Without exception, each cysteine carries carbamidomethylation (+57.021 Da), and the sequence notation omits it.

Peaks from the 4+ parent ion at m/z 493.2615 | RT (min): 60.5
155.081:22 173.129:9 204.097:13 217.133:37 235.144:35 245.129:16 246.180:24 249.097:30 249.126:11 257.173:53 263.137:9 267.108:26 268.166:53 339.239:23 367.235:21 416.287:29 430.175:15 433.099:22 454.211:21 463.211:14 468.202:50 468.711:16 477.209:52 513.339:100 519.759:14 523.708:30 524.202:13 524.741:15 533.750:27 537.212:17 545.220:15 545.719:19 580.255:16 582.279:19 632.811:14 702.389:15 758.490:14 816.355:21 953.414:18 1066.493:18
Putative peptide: EHYADLSHLPFFPGLVK
Certainty: very high
Modified residues: none; Chemical formula: C95H136N22O24; Calculated mass: 1969.0098 Da; Mass error: +3.6 ppm; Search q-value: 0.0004
Peak labels: 513.339 (y5+) | 268.166 (int(PGL)) | 257.173 (y5++) | 477.209 (b8++) | 468.202 (b8-H2O++) | 217.133 (int(PF-CO)) | 249.097 (b2-H2O+) | 416.287 (y4+) | 533.750 (b9++) | 267.108 (b2+) | 246.180 (y2+) | 155.081 (int(PG)) | 816.355 (b7+) | 367.235 (int(PGLV)) | 582.279 (b10++) | 953.414 (b8+) | 1066.493 (b9+) | 245.129 (int(PF)) | 524.741 (b9-H2O++) | 430.175 (b3+)

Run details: enzyme=trypsin. Data acquired on Orbitrap Fusion Lumos.